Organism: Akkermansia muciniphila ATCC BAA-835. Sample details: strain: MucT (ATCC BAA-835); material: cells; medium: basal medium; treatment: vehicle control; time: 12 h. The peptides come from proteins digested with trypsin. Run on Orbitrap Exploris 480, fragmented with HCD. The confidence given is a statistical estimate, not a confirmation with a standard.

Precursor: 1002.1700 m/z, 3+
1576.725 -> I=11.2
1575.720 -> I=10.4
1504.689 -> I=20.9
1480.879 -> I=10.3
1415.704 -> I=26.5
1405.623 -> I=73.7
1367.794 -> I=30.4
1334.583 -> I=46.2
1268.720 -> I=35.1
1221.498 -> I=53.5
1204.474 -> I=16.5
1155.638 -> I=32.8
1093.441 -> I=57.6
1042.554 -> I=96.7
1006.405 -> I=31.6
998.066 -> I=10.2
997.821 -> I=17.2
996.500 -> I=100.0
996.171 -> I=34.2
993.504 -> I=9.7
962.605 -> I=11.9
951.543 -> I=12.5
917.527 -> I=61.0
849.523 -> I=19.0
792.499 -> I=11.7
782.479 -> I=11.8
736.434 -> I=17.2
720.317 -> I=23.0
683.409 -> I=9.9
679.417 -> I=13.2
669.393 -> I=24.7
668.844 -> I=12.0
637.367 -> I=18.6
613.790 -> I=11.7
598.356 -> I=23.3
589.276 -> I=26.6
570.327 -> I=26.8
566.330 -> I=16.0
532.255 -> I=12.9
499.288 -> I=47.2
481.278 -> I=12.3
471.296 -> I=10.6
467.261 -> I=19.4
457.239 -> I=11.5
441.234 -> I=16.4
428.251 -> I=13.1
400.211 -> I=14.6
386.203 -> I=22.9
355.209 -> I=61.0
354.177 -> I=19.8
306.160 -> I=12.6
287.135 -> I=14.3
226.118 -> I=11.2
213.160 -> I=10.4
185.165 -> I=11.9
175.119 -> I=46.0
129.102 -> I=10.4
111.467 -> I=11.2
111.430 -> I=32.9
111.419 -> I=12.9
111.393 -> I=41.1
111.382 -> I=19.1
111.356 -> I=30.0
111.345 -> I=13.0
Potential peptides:
- RLVHNALQSMEGIVTESEEGDSRYKR | 60%
Neutral mass: 3003.488 Da
Assignments: y_1 (175.12); y_5(2+) (355.21); y_7(2+) (441.23); y_10(2+) (613.79); b_12(2+) (668.84); y_12-NH3(2+) (720.32); precursor-H2O(3+) (996.17); precursor-NH3(3+) (996.50); b_25(2+) (1415.70)
Likely co-fragmented peptide: VAPQQIVIIPVTPKEESR (2+, m/z 1002.58): b_6 (637.37); b_7 (736.43); b_8 (849.52); b_9 (962.61); y_9 (1042.55); y_10 (1155.64); y_11 (1268.72); y_12 (1367.79); y_13 (1480.88)